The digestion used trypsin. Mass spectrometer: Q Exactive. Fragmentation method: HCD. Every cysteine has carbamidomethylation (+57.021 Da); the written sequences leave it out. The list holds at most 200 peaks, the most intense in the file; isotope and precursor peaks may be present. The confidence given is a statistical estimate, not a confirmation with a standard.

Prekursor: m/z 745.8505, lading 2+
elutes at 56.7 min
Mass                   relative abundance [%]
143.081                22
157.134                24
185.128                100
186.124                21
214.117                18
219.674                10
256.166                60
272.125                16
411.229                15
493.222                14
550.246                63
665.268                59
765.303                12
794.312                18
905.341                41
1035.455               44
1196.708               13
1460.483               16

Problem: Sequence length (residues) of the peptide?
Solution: Length: 13 residues.

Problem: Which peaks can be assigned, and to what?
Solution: 493.22: y3+, 550.25: y4+, 665.27: y5+, 794.31: y6+, 1035.46: y8+, 185.13: b2+, 256.17: b3+, 905.34: y7-NH3+, 157.13: a2+, 143.08: internal-AA, 214.12: internal-AAA, 272.13: internal-AAE

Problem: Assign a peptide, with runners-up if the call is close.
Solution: LAAAELQEN(deam)GCWK
How sure: 99%

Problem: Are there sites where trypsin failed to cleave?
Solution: Missed cleavages: none.

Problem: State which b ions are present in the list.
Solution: b2 and b3.